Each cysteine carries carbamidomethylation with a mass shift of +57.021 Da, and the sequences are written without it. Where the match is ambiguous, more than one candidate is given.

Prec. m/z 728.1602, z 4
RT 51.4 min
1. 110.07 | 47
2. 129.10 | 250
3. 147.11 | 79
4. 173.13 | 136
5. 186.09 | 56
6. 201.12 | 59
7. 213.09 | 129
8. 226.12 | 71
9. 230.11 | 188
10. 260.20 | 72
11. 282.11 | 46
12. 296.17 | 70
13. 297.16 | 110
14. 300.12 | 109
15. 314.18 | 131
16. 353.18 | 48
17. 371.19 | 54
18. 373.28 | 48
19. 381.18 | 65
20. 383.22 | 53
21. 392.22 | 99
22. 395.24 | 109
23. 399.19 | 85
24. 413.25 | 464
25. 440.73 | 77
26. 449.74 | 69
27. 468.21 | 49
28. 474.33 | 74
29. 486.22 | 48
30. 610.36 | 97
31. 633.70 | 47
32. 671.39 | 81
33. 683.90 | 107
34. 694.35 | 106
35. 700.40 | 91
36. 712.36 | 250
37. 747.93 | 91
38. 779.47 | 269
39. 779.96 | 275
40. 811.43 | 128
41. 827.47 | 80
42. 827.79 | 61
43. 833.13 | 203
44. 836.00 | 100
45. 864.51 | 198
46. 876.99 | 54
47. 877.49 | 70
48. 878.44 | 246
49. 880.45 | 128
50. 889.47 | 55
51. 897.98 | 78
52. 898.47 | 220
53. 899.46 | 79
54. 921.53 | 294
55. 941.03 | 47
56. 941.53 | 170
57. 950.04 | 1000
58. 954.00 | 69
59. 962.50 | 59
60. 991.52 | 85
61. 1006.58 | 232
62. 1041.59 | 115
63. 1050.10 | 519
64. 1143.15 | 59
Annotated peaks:
147.11 → y1
260.20 → y2
373.28 → y3
474.33 → y4
836.00 → y13^2
864.51 → y14^2
921.53 → y15^2
950.04 → y16^2
633.70 → y16^3
1006.58 → y17^2
671.39 → y17^3
1050.10 → y18^2
700.40 → y18^3
1143.15 → y20^2
833.13 → y22^3
186.09 → b2
314.18 → b3
413.25 → b4
712.36 → b7
811.43 → b8
898.47 → b9
449.74 → b9^2
129.10 → y1-H2O
941.03 → y16-H2O^2
941.53 → y16-NH3^2
1041.59 → y18-NH3^2
296.17 → b3-H2O
297.16 → b3-NH3
395.24 → b4-H2O
694.35 → b7-H2O
880.45 → b9-H2O
440.73 → b9-H2O^2
173.13 → int SL-CO
201.12 → int SL
213.09 → int PD
282.11 → int PDS-H2O
300.12 → int PDS
399.19 → int VPDS
486.22 → int PDSVS
Proposed peptides:
#1 ANKVPDSVSLGNGIWELKREEITLLK, high
Formula: C130H217N35O40
Calculated monoisotopic mass: 2908.6022 Da
Bond coverage: 15 of 25
Protein's organism: Homo sapiens
Observed mass: 2908.612 Da
Residues whose order the peaks leave open: A1-N2, P5-D6, I14-I22

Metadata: The sample was sourced from Homo sapiens. Digestion of the proteins employed trypsin. Fragmentation was done with HCD.